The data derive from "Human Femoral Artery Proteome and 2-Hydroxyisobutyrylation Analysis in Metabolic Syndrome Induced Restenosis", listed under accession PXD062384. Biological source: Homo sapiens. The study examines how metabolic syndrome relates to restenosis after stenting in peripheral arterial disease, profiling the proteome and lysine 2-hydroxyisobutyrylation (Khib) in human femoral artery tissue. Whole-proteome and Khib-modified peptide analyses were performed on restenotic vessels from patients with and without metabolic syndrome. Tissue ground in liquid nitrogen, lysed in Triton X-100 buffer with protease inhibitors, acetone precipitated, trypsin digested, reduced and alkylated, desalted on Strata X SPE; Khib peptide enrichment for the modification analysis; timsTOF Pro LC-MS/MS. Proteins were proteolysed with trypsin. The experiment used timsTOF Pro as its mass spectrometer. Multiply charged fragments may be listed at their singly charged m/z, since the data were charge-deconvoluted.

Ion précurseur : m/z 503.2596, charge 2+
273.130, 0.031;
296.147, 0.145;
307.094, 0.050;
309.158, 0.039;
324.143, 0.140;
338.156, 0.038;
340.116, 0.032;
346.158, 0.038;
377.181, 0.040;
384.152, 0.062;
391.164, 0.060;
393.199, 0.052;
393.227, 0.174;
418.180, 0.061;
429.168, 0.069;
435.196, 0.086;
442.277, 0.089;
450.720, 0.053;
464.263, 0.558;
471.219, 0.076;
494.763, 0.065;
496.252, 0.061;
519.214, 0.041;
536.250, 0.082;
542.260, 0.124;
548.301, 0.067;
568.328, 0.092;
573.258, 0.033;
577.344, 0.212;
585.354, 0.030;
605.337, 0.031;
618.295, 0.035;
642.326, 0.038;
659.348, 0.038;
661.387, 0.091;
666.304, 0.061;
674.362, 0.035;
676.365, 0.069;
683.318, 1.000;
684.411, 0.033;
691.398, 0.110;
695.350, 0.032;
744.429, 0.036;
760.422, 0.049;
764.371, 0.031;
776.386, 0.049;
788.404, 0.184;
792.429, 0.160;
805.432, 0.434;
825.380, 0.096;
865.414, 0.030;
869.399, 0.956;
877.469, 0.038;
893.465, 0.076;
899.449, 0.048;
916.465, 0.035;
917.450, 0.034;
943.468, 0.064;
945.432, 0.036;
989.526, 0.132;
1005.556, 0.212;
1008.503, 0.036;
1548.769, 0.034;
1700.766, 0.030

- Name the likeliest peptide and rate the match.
  AENNLAAFR
Confidence: 99%
Alternatives: none close

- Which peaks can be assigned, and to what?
  y3 at 393.227, b4 at 429.168, y4 at 464.263, int. ENNL at 471.219, b5 at 542.260, y5 at 577.344, y6-NH3 at 674.362, y6 at 691.398, y7-NH3 at 788.404, y7 at 805.432, y8-H2O at 916.465, y8-NH3 at 917.450